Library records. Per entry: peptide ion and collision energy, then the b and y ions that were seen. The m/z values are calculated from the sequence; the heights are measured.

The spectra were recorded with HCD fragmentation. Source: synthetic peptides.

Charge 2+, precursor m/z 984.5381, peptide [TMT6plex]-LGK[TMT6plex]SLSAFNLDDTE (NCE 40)
Mz 148.060 Int 23 <y1>
Mz 249.108 Int 27 <y2>
Mz 343.254 Int 36 <b1>
Mz 400.276 Int 14 <b2>
Mz 558.363 Int 100 <b7²⁺>
Mz 631.897 Int 46 <b8²⁺>
Mz 688.919 Int 73 <b9²⁺>
Mz 745.461 Int 8 <b10²⁺>
Mz 757.534 Int 16 <b3>
Mz 802.974 Int 11 <b11²⁺>
Mz 844.566 Int 15 <b4>
Mz 860.488 Int 8 <b12²⁺>
Mz 957.650 Int 11 <b5>
Mz 1044.682 Int 16 <b6>
Mz 1115.719 Int 9 <b7>
Mz 1262.787 Int 4 <b8>
Mz 1376.830 Int 7 <b9>

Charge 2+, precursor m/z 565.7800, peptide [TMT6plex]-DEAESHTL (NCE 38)
Mz 132.102 Int 2 <y1>
Mz 233.150 Int 14 <y2>
Mz 345.197 Int 8 <b1>
Mz 370.208 Int 6 <y3>
Mz 449.709 Int 31 <b6²⁺>
Mz 457.241 Int 2 <y4>
Mz 474.240 Int 11 <b2>
Mz 500.233 Int 44 <b7²⁺>
Mz 545.277 Int 18 <b3>
Mz 674.319 Int 62 <b4>
Mz 761.352 Int 100 <b5>
Mz 898.410 Int 4 <b6>

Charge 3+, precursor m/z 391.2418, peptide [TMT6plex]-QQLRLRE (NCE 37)
Mz 148.060 Int 17 <y1>
Mz 304.162 Int 33 <y2>
Mz 343.719 Int 12 <y5²⁺>
Mz 358.229 Int 100 <b1>
Mz 378.240 Int 38 <b4²⁺>
Mz 407.748 Int 17 <y6²⁺>
Mz 417.246 Int 75 <y3>
Mz 434.782 Int 21 <b5²⁺>
Mz 486.287 Int 75 <b2>
Mz 599.371 Int 12 <b3>

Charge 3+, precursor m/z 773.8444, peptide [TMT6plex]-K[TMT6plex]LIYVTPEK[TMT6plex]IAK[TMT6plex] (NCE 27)
Mz 376.276 Int 31 <y1>
Mz 407.302 Int 17 <b3²⁺>
Mz 447.313 Int 20 <y2>
Mz 459.331 Int 52 <y4²⁺>
Mz 488.833 Int 10 <b4²⁺>
Mz 538.368 Int 22 <b5²⁺>
Mz 560.397 Int 11 <y3>
Mz 572.379 Int 100 <y6²⁺>
Mz 588.891 Int 76 <b6²⁺>
Mz 622.903 Int 29 <y7²⁺>
Mz 700.512 Int 26 <b2>
Mz 753.968 Int 26 <y9²⁺>
Mz 810.510 Int 20 <y10²⁺>
Mz 867.052 Int 30 <y11²⁺>
Mz 880.568 Int 19 <b9²⁺>
Mz 937.110 Int 26 <b10²⁺>
Mz 972.629 Int 16 <b11²⁺>
Mz 1075.728 Int 17 <b5>

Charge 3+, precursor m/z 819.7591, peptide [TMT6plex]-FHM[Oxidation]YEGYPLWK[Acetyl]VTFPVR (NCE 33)
Mz 175.119 Int 19 <y1>
Mz 257.652 Int 12 <b2²⁺>
Mz 331.170 Int 47 <b3²⁺>
Mz 371.240 Int 51 <y3>
Mz 412.702 Int 25 <b4²⁺>
Mz 444.769 Int 6 <y7²⁺>
Mz 477.223 Int 45 <b5²⁺>
Mz 505.734 Int 100 <b6²⁺>
Mz 514.298 Int 24 <b2>
Mz 518.309 Int 33 <y4>
Mz 537.808 Int 24 <y8²⁺>
Mz 587.265 Int 57 <b7²⁺>
Mz 594.350 Int 7 <y9²⁺>
Mz 619.356 Int 81 <y5>
Mz 635.792 Int 18 <b8²⁺>
Mz 642.877 Int 46 <y10²⁺>
Mz 661.333 Int 11 <b3>
Mz 692.334 Int 19 <b9²⁺>
Mz 718.425 Int 90 <y6>
Mz 824.396 Int 11 <b4>
Mz 870.426 Int 20 <b11²⁺>
Mz 888.530 Int 77 <y7>
Mz 953.439 Int 10 <b5>
Mz 1010.460 Int 20 <b6>
Mz 1074.609 Int 72 <y8>
Mz 1173.524 Int 68 <b7>
Mz 1187.693 Int 25 <y9>
Mz 1284.746 Int 80 <y10>
Mz 1504.831 Int 7 <y12>

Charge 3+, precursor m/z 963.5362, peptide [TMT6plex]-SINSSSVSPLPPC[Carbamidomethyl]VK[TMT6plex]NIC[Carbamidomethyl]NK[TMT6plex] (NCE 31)
Mz 317.202 Int 5 <b1>
Mz 376.276 Int 5 <y1>
Mz 430.286 Int 7 <b2>
Mz 490.319 Int 3 <y2>
Mz 544.329 Int 5 <b3>
Mz 617.871 Int 3 <y6²⁺>
Mz 631.361 Int 4 <b4>
Mz 650.349 Int 8 <y3>
Mz 667.405 Int 1 <y7²⁺>
Mz 718.393 Int 6 <b5>
Mz 747.420 Int 2 <y8²⁺>
Mz 763.433 Int 3 <y4>
Mz 795.947 Int 4 <y9²⁺>
Mz 805.425 Int 9 <b6>
Mz 844.473 Int 100 <y10²⁺>
Mz 877.476 Int 7 <y5>
Mz 901.015 Int 2 <y11²⁺>
Mz 904.494 Int 18 <b7>
Mz 949.541 Int 19 <y12²⁺>
Mz 991.526 Int 24 <b8>
Mz 993.057 Int 15 <y13²⁺>
Mz 1006.566 Int 6 <b15²⁺>
Mz 1042.592 Int 2 <y14²⁺>
Mz 1063.588 Int 4 <b16²⁺>
Mz 1086.108 Int 4 <y15²⁺>
Mz 1088.578 Int 1 <b9>
Mz 1120.130 Int 3 <b17²⁺>
Mz 1129.624 Int 3 <y16²⁺>
Mz 1173.140 Int 2 <y17²⁺>
Mz 1201.663 Int 37 <b10>
Mz 1230.161 Int 5 <y18²⁺>
Mz 1234.734 Int 4 <y6>
Mz 1257.167 Int 2 <b19²⁺>
Mz 1286.703 Int 2 <y19²⁺>
Mz 1333.803 Int 2 <y7>
Mz 1493.833 Int 1 <y8>
Mz 1590.886 Int 7 <y9>
Mz 1687.939 Int 9 <y10>